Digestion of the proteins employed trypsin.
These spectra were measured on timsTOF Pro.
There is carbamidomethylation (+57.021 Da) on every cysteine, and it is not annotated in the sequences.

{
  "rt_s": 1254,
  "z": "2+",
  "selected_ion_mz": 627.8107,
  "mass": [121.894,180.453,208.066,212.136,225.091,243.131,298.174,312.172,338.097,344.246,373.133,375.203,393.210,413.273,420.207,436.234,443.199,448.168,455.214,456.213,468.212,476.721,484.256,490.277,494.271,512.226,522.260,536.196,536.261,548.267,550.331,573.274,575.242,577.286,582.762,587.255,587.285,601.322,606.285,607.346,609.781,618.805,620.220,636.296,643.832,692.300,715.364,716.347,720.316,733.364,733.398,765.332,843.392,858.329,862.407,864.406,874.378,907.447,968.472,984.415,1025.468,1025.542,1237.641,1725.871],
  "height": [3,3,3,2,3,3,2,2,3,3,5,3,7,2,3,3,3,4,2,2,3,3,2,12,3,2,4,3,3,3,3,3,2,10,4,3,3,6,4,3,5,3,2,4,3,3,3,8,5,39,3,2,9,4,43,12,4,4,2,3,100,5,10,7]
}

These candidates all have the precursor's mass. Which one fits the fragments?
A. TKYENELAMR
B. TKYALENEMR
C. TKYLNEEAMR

A, TKYENELAMR. Matched b and y ions per candidate: 9 for A, 4 for B and 4 for C.

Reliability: 99%
Matched peaks:
  1025.468 y8
  862.407 y7
  733.364 y6
  490.277 y4
  577.286 y9++
  393.210 b3
  373.133 int. ENE
  636.296 b5
  522.260 b4
  536.196 int. YENE
  243.131 int. EL
  618.805 prec-H2O++
  375.203 b3-H2O
  212.136 b2-H2O
  765.332 b6